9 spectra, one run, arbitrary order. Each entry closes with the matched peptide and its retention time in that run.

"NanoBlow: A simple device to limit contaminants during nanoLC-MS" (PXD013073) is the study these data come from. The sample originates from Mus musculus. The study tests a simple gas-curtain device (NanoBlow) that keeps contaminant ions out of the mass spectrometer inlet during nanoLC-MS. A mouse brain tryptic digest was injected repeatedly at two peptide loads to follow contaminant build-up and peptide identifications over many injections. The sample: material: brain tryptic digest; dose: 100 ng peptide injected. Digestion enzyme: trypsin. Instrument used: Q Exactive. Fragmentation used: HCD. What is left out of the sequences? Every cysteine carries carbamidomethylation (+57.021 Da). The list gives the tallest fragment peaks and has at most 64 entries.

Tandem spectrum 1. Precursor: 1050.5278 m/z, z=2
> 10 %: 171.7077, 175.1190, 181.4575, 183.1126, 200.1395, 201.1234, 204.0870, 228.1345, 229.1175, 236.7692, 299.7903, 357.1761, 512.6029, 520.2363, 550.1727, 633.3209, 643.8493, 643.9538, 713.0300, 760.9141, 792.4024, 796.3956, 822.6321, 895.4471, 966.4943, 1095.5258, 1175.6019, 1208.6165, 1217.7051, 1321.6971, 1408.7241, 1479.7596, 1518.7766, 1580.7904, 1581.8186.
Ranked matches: {"NLEYTASLLEAVYIDETR": "very high, 99%"}
Peak identities: y1 (175.12) | int SL-H2O (183.11) | a2 (200.14) | int SL (201.12) | b2 (228.13) | int ID (229.12) | b3 (357.18) | b4 (520.24) | y5 (633.32) | y6 (796.40) | y7 (895.45) | y8 (966.49) | y9 (1095.53) | y10 (1208.62) | y11 (1321.70) | y12 (1408.72) | y13 (1479.76) | b14 (1580.79)
Retention time: 102.4 min

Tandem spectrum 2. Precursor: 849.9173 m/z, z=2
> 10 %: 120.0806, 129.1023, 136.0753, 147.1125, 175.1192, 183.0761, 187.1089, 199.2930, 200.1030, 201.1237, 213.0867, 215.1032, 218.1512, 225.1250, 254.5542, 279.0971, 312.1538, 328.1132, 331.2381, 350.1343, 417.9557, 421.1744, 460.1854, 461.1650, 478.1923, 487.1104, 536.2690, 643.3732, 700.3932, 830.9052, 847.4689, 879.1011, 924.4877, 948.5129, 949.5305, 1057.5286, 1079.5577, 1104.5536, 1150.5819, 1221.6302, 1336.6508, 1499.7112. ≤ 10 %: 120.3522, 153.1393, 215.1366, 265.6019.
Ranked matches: {"AQYDAAMTFGPSQIAK": "very high, 99%"}
Peak identities: F immonium (120.08) | y1-H2O (129.10) | Y immonium (136.08) | y1 (147.11) | b2-NH3 (183.08) | b2 (200.10) | y2-NH3 (201.12) | y2 (218.15) | int YD (279.10) | y3 (331.24) | int YDA (350.13) | int YDAA (421.17) | b4-H2O (460.19) | b4-NH3 (461.17) | b4 (478.19) | y6 (643.37) | y7 (700.39) | y8 (847.47) | y9 (948.51) | y10 (1079.56) | y11 (1150.58) | y12 (1221.63) | y13 (1336.65) | y14 (1499.71)
Retention time: 61.9 min

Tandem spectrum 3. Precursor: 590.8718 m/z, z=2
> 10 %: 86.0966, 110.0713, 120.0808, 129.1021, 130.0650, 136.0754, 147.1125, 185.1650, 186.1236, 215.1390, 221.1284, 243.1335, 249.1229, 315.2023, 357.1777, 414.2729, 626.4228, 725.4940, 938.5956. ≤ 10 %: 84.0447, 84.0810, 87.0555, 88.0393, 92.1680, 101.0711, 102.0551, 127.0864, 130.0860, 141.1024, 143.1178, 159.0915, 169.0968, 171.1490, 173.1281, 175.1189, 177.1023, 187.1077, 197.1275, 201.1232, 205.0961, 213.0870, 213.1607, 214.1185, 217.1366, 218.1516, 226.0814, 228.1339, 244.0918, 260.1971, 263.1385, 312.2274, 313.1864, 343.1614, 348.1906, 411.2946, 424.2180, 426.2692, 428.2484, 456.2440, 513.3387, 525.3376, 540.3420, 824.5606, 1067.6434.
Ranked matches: {"IENVVLVVPAK": "very high, 99%"}
Peak identities: E-H2O immonium (84.04) | K-NH3 immonium (84.08) | L/I immonium (86.10) | N immonium (87.06) | E immonium (102.06) | y1-H2O (129.10) | y1-NH3 (130.09) | int PA-CO (141.10) | y1 (147.11) | int PA (169.10) | int VL-CO (185.17) | int NV-CO (186.12) | int VP (197.13) | y2-NH3 (201.12) | int VL (213.16) | int NV (214.12) | a2 (215.14) | y2 (218.15) | int EN-H2O (226.08) | b2 (243.13) | int EN (244.09) | int VVL (312.23) | int NVV (313.19) | y3 (315.20) | int ENV (343.16) | b3 (357.18) | int VVLV (411.29) | y4 (414.27) | int NVVL (426.27) | a4 (428.25) | b4 (456.24) | y5 (513.34) | y6 (626.42) | y7 (725.49) | y8 (824.56) | y9 (938.60) | y10 (1067.64)
Retention time: 63.2 min

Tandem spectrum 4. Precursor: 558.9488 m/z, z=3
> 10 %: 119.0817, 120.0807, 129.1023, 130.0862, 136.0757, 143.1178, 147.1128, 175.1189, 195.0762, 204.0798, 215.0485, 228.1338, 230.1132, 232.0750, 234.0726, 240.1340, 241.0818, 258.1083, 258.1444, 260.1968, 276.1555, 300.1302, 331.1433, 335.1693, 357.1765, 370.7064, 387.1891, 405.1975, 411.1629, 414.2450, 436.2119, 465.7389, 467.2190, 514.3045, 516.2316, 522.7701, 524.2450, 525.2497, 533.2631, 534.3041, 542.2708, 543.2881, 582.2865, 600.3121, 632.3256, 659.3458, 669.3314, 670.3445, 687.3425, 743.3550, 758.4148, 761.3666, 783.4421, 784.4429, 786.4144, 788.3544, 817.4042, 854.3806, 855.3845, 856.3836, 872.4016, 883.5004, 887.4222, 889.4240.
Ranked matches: {"RGTVEGSVQEVQEEK": "very high, 99%"}
Peak identities: y1-H2O (129.10) | y1-NH3 (130.09) | y1 (147.11) | y2-H2O (258.14) | y2 (276.16) | b7-H2O^2 (335.17) | int VQE (357.18) | y3-H2O (387.19) | y3 (405.20) | b4 (414.25) | y7-H2O^2 (436.21) | y4-NH3 (516.23) | b5 (543.29) | b6 (600.31) | y5 (632.33) | a7 (659.35) | b7-H2O (669.33) | b7 (687.34) | y6-H2O (743.36) | a8 (758.41) | y6 (761.37) | b8 (786.41) | y7-NH3 (872.40) | y7 (889.42)
Retention time: 26.4 min

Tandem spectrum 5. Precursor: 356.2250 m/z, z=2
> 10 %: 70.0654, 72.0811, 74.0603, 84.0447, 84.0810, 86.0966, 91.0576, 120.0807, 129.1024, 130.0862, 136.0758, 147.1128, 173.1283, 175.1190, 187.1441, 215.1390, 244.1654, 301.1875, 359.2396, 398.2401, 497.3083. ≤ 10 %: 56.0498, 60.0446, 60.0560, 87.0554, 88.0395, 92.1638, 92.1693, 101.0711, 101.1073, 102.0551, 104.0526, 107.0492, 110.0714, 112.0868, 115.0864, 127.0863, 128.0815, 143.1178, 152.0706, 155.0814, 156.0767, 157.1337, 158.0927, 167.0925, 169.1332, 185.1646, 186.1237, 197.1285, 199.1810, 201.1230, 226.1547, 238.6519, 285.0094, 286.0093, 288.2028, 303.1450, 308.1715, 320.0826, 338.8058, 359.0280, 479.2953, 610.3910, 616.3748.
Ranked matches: {"TLVPGPK": "very high, 99%"}
Peak identities: P immonium (70.07) | V immonium (72.08) | a1 (74.06) | K-NH3 immonium (84.08) | L/I immonium (86.10) | K immonium (101.11) | int PG-CO (127.09) | y1-H2O (129.10) | y1-NH3 (130.09) | y1 (147.11) | int PG (155.08) | a2 (187.14) | b2-H2O (197.13) | b2 (215.14) | y2-H2O (226.15) | y2 (244.17) | y3 (301.19) | y4 (398.24) | y5 (497.31) | y6 (610.39)
Retention time: 27.8 min

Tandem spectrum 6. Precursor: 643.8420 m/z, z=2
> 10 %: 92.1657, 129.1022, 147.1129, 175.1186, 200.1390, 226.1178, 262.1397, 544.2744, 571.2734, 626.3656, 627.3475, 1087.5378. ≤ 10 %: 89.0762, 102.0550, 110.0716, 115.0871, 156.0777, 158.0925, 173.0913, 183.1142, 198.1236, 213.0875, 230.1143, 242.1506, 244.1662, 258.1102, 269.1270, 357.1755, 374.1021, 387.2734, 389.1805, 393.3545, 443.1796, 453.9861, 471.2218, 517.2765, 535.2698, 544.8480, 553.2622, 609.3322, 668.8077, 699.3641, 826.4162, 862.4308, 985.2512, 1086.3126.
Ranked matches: {"AKPQYKPPDDK": "very high, 99%"}
Peak identities: y1-H2O (129.10) | y1 (147.11) | b2-NH3 (183.11) | int PQ-CO (198.12) | b2 (200.14) | int PD (213.09) | int PQ (226.12) | y2 (262.14) | int PQY (389.18) | int KPQY (517.28) | y9-H2O^2 (535.27) | y9^2 (544.27) | y5-H2O (553.26) | y5 (571.27) | y6 (699.36) | y7 (862.43) | y9 (1087.54)
Retention time: 12.7 min

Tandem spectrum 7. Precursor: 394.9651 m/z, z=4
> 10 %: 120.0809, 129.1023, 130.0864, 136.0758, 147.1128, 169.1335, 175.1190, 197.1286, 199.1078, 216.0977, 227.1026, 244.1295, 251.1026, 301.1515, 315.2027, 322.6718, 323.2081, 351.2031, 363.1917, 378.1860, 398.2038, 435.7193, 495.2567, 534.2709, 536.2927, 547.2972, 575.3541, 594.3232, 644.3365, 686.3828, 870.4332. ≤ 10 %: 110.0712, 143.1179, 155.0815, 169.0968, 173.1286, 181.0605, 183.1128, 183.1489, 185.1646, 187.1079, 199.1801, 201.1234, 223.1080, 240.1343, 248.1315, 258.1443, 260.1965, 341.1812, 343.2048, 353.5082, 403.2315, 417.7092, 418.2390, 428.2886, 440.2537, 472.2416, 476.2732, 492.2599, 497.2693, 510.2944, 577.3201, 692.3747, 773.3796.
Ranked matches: {"KDPGPVIPEPEKDR": "very high, 99%"}
Peak identities: int PG (155.08) | int PV-CO (169.13) | y1 (175.12) | int PV (197.13) | b2-NH3 (227.10) | int EK-H2O (240.13) | b2 (244.13) | b5^2 (248.13) | int EK (258.14) | y5^2 (322.67) | b3 (341.18) | int PGPV (351.20) | y6-H2O^2 (378.19) | b4 (398.20) | y3 (418.24) | y7^2 (435.72) | y8^2 (492.26) | b5 (495.26) | b6 (594.32) | y5 (644.34) | y6 (773.38) | y7 (870.43)
Retention time: 31.2 min

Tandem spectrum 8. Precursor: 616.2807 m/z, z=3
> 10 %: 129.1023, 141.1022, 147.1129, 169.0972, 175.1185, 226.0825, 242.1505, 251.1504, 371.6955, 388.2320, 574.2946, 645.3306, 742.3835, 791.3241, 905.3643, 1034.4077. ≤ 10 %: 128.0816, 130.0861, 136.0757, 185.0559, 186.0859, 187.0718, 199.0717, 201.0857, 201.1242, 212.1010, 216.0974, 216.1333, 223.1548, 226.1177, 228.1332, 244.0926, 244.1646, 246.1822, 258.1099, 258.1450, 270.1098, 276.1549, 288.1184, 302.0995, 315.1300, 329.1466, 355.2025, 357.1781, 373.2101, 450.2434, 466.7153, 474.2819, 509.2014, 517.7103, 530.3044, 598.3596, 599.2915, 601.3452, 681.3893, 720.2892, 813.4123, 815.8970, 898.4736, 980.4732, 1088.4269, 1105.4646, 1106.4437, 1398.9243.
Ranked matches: {"KMDESEANEAPAGEAAAR": "very high, 99%"}
Peak identities: int AP-CO (141.10) | int AP (169.10) | y1 (175.12) | int AN (186.09) | int GE (187.07) | int EA (201.09) | int PAG (226.12) | b4-NH3^2 (244.09) | int AGE (258.11) | int SEA-H2O (270.11) | int SEA (288.12) | int EAN (315.13) | int AGEA (329.15) | y8^2 (371.70) | y4 (388.23) | b9^2 (517.71) | y6 (574.29) | y7 (645.33) | b6 (720.29) | y8 (742.38) | b7 (791.32) | y9 (813.41) | b8 (905.36) | b9 (1034.41) | b10-NH3 (1088.43)
Retention time: 22.9 min

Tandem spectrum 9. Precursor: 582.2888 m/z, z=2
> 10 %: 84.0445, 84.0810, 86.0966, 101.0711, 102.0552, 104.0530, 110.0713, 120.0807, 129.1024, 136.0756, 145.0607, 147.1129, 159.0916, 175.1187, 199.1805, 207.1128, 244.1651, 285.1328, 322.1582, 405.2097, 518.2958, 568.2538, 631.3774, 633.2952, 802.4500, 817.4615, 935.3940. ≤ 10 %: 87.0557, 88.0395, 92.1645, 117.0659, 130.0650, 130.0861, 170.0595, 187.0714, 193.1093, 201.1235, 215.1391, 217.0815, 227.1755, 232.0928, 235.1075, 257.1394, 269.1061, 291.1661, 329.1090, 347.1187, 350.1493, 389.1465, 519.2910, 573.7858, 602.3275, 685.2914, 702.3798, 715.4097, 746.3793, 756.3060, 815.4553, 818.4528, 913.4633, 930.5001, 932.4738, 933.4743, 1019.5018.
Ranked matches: {"SGSDWILNGSK": "very high, 99%"}
Peak identities: K-NH3 immonium (84.08) | L/I immonium (86.10) | N immonium (87.06) | D immonium (88.04) | a2 (117.07) | y1-H2O (129.10) | y1-NH3 (130.09) | b2 (145.06) | y1 (147.11) | W immonium (159.09) | b3 (232.09) | y3 (291.17) | b4-H2O (329.11) | b4 (347.12) | int SDW (389.15) | y4 (405.21) | y5 (518.30) | y6 (631.38) | y7 (817.46)
Probably mixed in: AYQSLGGPFPK/2 at m/z 582.81, with b2 (235.11) | y2 (244.17) | y6 (602.33) | y7 (715.41) | y8 (802.45) | y9 (930.50)
Retention time: 47.7 min